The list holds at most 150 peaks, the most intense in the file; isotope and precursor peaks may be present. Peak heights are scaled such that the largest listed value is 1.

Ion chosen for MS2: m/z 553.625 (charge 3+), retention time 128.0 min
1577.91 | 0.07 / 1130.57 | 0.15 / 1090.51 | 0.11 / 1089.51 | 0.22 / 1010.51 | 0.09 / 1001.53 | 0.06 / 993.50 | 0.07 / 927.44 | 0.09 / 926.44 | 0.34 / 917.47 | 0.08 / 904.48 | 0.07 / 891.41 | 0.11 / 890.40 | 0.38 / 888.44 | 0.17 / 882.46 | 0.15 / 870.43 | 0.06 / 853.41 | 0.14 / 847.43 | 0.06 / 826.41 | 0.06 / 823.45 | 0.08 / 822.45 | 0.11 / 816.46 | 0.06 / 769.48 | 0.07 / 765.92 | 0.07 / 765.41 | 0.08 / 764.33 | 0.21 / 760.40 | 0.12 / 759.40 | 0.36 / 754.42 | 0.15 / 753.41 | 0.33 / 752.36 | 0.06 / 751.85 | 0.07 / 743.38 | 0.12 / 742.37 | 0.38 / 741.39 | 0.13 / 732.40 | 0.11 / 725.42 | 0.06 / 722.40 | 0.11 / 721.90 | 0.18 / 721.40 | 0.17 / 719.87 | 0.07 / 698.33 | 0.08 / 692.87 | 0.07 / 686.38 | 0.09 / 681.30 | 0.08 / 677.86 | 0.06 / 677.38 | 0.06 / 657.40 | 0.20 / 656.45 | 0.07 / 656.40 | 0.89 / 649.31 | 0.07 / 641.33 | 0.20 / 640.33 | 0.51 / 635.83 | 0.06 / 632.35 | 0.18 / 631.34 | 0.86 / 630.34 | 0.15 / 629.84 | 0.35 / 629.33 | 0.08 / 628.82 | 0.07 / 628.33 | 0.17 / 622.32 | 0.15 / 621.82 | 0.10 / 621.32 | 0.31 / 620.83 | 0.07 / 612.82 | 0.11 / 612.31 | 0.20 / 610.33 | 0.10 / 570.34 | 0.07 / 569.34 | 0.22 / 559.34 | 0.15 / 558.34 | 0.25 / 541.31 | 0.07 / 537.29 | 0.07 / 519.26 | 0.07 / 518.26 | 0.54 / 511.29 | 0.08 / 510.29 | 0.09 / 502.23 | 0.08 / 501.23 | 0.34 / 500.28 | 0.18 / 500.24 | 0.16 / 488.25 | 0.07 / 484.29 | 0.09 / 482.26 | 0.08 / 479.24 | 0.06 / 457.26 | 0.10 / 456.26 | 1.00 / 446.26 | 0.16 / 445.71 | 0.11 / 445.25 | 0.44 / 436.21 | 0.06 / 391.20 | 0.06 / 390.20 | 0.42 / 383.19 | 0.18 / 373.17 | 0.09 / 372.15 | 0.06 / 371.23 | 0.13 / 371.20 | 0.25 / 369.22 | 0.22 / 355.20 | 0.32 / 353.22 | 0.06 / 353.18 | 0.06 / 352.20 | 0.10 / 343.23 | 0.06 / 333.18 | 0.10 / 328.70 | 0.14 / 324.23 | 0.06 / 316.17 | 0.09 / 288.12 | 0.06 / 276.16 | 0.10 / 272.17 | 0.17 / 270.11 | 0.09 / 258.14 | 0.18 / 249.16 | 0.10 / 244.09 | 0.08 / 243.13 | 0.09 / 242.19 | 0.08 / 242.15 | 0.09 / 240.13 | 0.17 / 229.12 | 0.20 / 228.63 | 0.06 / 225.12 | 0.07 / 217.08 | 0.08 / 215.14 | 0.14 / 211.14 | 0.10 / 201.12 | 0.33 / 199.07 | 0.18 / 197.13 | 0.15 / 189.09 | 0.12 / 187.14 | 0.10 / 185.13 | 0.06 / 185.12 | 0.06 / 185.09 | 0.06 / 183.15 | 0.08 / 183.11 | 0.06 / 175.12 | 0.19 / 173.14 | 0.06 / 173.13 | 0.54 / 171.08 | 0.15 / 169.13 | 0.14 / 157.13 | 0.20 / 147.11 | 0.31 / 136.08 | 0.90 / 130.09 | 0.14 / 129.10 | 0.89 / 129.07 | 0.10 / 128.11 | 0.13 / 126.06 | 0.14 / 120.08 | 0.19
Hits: {"ESAIKELEQLQNEK": "high, 99%"}
Calculated mass: 1657.8523 Da
Intensity explained: 42%
Backbone bonds with an ion: 13 of 13
Observed mass: 1657.853 Da
Order not fixed by the main ion series: none
Peaks accounted for: 129.10 y1-H2O | 130.09 y1-NH3 | 147.11 y1 | 189.09 a2 | 199.07 b2-H2O | 217.08 b2 | 258.14 y2-H2O | 270.11 b3-H2O | 276.16 y2 | 288.12 b3 | 316.17 y5(2+) | 353.22 int(IKE-H2O) | 371.20 y6-H2O(2+) | 371.23 int(IKE) | 372.15 int(QNE) | 373.17 y3-NH3 | 383.19 b4-H2O | 390.20 y3 | 391.20 y3 iso1 | 436.21 y7-NH3(2+) | 501.23 y4-NH3 | 502.23 y4-NH3 iso1 | 511.29 b5-H2O | 518.26 y4 | 519.26 y4 iso1 | 620.83 y10-H2O(2+) | 621.32 y10-NH3(2+) | 621.82 y10-NH3(2+) iso1 | 622.32 y10-NH3(2+) iso2 | 629.84 y10(2+) | 630.34 y10(2+) iso1 | 631.34 y5 | 632.35 y5 iso1 | 640.33 b6-H2O | 641.33 b6-H2O iso1 | 677.38 y11-H2O(2+) | 677.86 y11-NH3(2+) | 686.38 y11(2+) | 721.90 y12(2+) | 722.40 y12(2+) iso1 | 741.39 y6-H2O | 742.37 y6-NH3 | 743.38 y6-NH3 iso1 | 753.41 b7-H2O | 754.42 b7-H2O iso1 | 759.40 y6 | 760.40 y6 iso1 | 765.41 y13(2+) | 765.92 y13(2+) iso1 | 870.43 y7-H2O | 882.46 b8-H2O | 888.44 y7 | 1001.53 y8 | 1010.51 b9-H2O | 1130.57 y9
Looks chimeric with: SLQDKYVTYLGNVR/3 at m/z 552.63, with 175.12 y1 | 201.12 b2 | 445.25 y4 | 558.34 y5 | 721.40 y6 | 822.45 y7

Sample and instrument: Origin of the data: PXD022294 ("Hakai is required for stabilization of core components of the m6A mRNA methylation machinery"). Taxonomy: Drosophila melanogaster. Enzyme: trypsin. The mass spectrometer used was Q Exactive Plus, with HCD as the fragmentation method.